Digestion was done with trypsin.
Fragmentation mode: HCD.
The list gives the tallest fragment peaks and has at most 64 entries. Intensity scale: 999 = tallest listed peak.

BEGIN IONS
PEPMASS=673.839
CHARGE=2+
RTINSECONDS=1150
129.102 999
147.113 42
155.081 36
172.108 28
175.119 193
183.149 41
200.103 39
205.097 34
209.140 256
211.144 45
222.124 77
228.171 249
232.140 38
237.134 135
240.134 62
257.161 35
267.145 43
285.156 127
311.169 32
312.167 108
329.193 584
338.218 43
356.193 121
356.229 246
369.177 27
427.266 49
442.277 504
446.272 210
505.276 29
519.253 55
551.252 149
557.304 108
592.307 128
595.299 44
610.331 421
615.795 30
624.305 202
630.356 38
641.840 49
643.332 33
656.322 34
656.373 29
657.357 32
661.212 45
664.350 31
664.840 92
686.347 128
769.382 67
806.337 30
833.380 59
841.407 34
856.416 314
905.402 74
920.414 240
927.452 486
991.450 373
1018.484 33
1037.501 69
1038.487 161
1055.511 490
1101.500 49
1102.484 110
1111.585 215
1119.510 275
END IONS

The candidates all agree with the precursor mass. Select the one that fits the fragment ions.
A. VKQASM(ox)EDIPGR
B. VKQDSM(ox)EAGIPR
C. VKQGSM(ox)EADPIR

A, that is, VKQASM(ox)EDIPGR. b and y ion matches: 16 for A, 8 for B and 6 for C.

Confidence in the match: 99%
Matched peaks:
- int. PG, 155.081
- int. QA-CO, 172.108
- y1, 175.119
- int. QA, 200.103
- b2-NH3, 211.144
- b2, 228.171
- y2, 232.140
- int. KQ, 257.161
- y3-NH3, 312.167
- y3, 329.193
- b3-H2O, 338.218
- b3, 356.229
- b4, 427.266
- y4, 442.277
- y10-H2O 2+, 551.252
- y5, 557.304
- y11-CH4SO 2+, 592.307
- y11-NH3 2+, 615.795
- y11 2+, 624.305
- p-CH4SO 2+, 641.840
- p-H2O 2+, 664.840
- y6, 686.347
- y7-CH4SO, 769.382
- y7, 833.380
- b8-CH4SO, 841.407
- y8-CH4SO, 856.416
- b8, 905.402
- y8, 920.414
- y9-CH4SO, 927.452
- y9, 991.450
- b9, 1018.484
- y10-CH4SO, 1055.511
- y10-H2O, 1101.500
- y10-NH3, 1102.484
- y10, 1119.510